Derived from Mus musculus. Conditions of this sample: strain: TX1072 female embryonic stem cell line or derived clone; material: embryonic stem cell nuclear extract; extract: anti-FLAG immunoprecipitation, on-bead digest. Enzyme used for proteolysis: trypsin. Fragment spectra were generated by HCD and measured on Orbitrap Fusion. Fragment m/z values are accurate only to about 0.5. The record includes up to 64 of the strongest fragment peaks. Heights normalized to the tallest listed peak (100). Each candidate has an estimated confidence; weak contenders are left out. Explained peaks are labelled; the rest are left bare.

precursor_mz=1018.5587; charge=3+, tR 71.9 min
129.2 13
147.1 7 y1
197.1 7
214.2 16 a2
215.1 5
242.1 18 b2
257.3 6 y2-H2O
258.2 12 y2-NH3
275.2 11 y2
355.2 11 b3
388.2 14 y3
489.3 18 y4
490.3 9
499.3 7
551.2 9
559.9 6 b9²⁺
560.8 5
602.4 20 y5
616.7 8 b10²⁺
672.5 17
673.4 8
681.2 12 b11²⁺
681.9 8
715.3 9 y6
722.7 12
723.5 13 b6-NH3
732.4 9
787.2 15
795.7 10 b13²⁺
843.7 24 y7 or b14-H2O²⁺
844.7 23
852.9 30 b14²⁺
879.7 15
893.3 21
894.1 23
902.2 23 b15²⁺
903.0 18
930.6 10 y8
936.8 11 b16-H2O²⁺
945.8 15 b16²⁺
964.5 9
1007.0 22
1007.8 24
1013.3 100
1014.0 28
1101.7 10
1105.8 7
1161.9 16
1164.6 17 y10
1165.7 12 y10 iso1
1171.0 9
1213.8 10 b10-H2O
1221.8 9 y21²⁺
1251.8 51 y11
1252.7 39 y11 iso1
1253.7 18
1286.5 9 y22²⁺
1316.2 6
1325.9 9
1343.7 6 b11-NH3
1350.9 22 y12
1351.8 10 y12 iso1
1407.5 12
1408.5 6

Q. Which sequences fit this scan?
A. QLLKEQLQHLETQNVSFSSQILTLQK
Confidence: 0.99

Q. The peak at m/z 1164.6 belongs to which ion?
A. m/z 1164.6 is due to y10, that is, the last 10 residues (FSSQILTLQK), charge 1+.